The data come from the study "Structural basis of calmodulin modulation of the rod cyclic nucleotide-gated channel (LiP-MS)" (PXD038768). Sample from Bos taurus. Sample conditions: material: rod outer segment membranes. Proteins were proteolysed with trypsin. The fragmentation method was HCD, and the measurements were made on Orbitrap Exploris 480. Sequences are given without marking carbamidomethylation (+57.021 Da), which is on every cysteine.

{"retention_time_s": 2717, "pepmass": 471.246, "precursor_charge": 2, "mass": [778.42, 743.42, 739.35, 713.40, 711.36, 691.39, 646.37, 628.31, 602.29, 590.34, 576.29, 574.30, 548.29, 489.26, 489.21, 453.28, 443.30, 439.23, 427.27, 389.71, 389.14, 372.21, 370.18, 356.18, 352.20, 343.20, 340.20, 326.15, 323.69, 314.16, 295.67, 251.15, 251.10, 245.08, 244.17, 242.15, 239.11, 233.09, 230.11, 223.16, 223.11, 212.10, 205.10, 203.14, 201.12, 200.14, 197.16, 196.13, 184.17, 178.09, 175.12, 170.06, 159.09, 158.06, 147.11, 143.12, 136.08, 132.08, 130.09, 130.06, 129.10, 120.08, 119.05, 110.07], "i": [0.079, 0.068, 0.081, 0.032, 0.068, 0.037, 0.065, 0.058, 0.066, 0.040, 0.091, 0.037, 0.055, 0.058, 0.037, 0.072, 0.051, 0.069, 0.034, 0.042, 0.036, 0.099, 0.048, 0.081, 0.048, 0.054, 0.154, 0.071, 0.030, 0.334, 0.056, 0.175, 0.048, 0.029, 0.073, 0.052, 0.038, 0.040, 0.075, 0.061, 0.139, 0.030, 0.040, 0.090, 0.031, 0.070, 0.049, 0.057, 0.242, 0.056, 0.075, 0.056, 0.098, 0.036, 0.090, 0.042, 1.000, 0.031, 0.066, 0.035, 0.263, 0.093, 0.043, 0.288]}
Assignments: 203.14 [y2 +LA]; 340.20 [y3 +H]; 453.28 [y4 +L]; 590.34 [y5 +H]; 295.67 [y5^2+]; 691.39 [y6 +T]; 778.42 [y7 +S]; 389.71 [y7^2+]; 251.10 [b2 +YS]; 489.21 [b4 +TH]; 602.29 [b5 +L]; 739.35 [b6 +H]; 370.18 [b6^2+]; 233.09 [b2-H2O]; 223.11 [a2]; 574.30 [a5]; 711.36 [a6]; 223.16 [internal HL-CO]; 239.11 [internal TH]; 251.15 [internal HL]; 326.15 [internal STH]; 352.20 [internal THL]; 439.23 [internal STHL]; 489.26 [internal THLH]; 110.07 [Imm-H]; 136.08 [Imm-Y]
Peptide matches:
1) YSTHLHLA 99%
Matched intensity: 51%
Backbone bonds with an ion: 6 of 7
Neutral mass: 940.477 Da
Order not fixed by the main ion series: L7-A8